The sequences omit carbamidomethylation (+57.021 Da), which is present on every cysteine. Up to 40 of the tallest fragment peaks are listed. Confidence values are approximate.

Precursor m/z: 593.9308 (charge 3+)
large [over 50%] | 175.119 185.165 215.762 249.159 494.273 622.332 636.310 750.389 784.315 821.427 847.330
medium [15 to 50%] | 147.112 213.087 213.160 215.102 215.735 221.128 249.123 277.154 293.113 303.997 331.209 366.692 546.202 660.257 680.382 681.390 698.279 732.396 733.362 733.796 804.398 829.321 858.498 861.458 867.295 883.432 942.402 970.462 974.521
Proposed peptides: {"VLTFLDSHCECNER": 0.90}
Modified residues: only the fixed ones | Share of listed intensity explained: 22% | Cleavages seen: 5 of 13 | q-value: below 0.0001 | Order not shown by the fragments: V1-L2, L5-D6, S7-E13
Assignments:
| m/z | ion |
|---|---|
| 175.119 | y1 |
| 546.202 | y8^2+ |
| 660.257 | y10^2+ |
| 733.796 | y11^2+ |
| 784.315 | y12^2+ |
| 213.160 | b2 |
| 185.165 | a2 |
Probable co-eluting peptide: VDATEESDLAQQYGVR [z=3] - b2 215.102, y3 331.209, y4 494.273, y5 622.332, y6 750.389, y7 821.427, b8 847.330

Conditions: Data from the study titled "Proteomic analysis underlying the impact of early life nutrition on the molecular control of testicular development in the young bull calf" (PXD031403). Sample species: Bos taurus. Sample details: material: testes parenchyma. Enzymatic digestion was performed using trypsin. The peptide ions were fragmented by HCD; the mass spectrometer was Q Exactive.